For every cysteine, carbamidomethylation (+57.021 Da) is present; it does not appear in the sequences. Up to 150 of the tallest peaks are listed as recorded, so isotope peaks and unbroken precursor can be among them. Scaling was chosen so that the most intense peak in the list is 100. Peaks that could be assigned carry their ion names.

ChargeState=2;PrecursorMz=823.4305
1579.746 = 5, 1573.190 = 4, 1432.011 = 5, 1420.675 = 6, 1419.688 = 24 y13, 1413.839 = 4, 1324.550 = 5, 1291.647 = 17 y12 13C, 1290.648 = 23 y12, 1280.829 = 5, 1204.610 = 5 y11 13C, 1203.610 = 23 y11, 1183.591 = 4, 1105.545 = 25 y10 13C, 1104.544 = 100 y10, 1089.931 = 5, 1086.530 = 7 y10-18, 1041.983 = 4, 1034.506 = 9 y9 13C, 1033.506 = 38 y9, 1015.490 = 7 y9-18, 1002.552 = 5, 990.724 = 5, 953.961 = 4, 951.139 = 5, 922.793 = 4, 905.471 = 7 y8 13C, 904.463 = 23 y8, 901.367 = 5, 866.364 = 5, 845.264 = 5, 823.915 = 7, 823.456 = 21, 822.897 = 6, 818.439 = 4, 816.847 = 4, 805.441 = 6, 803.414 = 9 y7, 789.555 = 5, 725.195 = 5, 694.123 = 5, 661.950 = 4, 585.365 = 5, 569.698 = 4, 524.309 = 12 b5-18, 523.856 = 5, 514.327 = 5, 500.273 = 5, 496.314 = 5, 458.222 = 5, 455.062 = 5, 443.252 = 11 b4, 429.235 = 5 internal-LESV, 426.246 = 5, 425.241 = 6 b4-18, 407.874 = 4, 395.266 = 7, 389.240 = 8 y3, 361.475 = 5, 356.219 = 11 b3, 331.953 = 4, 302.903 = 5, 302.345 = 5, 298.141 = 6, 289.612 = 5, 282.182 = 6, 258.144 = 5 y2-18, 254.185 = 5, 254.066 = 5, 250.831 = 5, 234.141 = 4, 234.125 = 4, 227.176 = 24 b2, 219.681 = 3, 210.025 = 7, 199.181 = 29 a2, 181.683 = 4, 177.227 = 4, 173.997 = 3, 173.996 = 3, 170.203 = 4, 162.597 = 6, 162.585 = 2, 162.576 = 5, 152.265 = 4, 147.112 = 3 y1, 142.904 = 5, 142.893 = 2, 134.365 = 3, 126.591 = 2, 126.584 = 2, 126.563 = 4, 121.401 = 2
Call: LLESVAETDDALIEK (prob. 99%)
Precursor error: +0.4 ppm; Share of listed intensity explained: 56%; Backbone bonds with an ion: 9 of 14; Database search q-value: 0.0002; Neutral mass: 1644.846 Da

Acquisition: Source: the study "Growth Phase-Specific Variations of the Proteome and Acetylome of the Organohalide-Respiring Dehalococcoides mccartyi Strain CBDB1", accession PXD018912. The sample material stems from Dehalococcoides mccartyi CBDB1. Recorded for this sample: strain: CBDB1; material: cells; medium: carbonate-buffered synthetic medium with acetate, hydrogen and 1,2,3-trichlorobenzene. Protease for the digest: trypsin.